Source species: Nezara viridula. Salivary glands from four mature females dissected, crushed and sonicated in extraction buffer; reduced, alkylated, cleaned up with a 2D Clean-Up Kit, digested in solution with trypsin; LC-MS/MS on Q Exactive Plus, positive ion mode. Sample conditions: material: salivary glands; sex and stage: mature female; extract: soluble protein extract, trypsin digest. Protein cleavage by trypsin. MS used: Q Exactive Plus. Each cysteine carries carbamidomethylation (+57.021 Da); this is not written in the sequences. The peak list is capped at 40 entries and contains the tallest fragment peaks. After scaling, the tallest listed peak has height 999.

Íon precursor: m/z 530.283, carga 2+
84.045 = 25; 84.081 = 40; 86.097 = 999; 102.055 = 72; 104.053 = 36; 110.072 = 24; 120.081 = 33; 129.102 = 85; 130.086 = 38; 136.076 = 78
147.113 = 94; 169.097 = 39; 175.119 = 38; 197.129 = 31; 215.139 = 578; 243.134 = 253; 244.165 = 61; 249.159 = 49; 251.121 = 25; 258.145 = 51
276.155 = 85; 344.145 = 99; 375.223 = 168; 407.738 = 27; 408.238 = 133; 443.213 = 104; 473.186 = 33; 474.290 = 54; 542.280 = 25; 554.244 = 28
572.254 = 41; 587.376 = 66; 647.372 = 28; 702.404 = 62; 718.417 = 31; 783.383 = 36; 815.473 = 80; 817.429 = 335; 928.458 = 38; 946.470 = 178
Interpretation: LEDDLVVEK
Confidence in the match: very strong
Could also be: none found
Mods: none
Formula: C46H78N10O18
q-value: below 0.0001
Protein: Tropomyosin (NEZAVI_LOCUS12627, A0A9P0MTQ3)
Organism: Nezara viridula
Precursor neutral mass: 1058.551 Da
Stretches of unproven order: none
Ion assignments:
Imm-L/I	86.097
a2+	215.139
y7+	817.429
b2+	243.134
y8+	946.470
y3+	375.223
int DDLV	443.213
int DDL	344.145
y1+	147.113
y2+	276.155
y1-H2O+	129.102
Imm-E	102.055
y5+	587.376
y6+	702.404
y4+	474.290
y2-H2O+	258.145
Imm-K-NH3	84.081
y8-H2O+	928.458
y1-NH3+	130.086
b4+	473.186
Imm-E-H2O	84.045